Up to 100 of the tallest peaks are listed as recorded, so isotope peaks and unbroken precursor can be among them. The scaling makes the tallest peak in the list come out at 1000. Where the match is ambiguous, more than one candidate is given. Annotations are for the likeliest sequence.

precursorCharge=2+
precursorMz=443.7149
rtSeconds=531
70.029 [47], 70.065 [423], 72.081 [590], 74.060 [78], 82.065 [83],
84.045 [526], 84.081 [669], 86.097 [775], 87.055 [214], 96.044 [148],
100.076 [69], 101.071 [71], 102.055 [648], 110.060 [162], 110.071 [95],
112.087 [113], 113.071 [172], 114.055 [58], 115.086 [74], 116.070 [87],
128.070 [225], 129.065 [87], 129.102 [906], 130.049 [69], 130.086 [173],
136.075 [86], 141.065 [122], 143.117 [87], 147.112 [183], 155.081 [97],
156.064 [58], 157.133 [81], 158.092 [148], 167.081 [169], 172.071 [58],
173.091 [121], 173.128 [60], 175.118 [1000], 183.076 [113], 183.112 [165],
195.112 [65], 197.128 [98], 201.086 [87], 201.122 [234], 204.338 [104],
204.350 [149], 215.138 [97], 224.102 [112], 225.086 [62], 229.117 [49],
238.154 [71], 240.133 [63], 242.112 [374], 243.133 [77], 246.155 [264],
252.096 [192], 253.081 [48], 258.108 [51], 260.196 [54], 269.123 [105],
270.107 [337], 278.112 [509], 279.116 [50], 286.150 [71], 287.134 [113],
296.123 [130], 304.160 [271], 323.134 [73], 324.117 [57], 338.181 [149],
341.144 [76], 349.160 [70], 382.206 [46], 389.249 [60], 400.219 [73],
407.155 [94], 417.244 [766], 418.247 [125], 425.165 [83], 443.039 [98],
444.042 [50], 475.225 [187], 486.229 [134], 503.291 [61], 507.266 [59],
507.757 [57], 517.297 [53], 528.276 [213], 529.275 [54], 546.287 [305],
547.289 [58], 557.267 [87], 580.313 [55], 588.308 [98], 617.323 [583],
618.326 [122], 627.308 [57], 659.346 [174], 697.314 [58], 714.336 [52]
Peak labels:
m/z 175.118: y1 +R
m/z 304.160: y2 +E
m/z 417.244: y3 +L
m/z 546.287: y4 +E
m/z 617.323: y5 +A
m/z 156.064: b1 +[Delta:H(2)C(2)]-E
m/z 270.107: b2 +N
m/z 341.144: b3 +A
m/z 158.092: y1-NH3
m/z 286.150: y2-H2O
m/z 287.134: y2-NH3
m/z 400.219: y3-NH3
m/z 528.276: y4-H2O
m/z 714.336: y6-NH3
m/z 252.096: b2-H2O
m/z 253.081: b2-NH3
m/z 323.134: b3-H2O
m/z 324.117: b3-NH3
m/z 128.070: a1
m/z 242.112: a2
m/z 84.045: imm. E-H2O
m/z 86.097: imm. L/I
m/z 87.055: imm. N
m/z 102.055: imm. E
m/z 112.087: imm. R-NH3
m/z 418.247: y3 isotope
m/z 547.289: y4 isotope
m/z 618.326: y5 isotope
Best match: [Delta:H(2)C(2)]-ENAELER [85%]
PTMs: an acetaldehyde adduct on the N-terminus | Calculated mass: 885.4192 Da | Share of listed intensity explained: 44% | Cleavages seen: 6 of 6 | Precursor neutral mass: 885.415 Da

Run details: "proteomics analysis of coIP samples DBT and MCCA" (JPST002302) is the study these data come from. The sample comes from Mus musculus. Experimental condition: genotype: wild type; treatment: anti-MCCA antibody pull-down. enzyme=trypsin. Fragmentation by HCD; spectra measured on Q Exactive.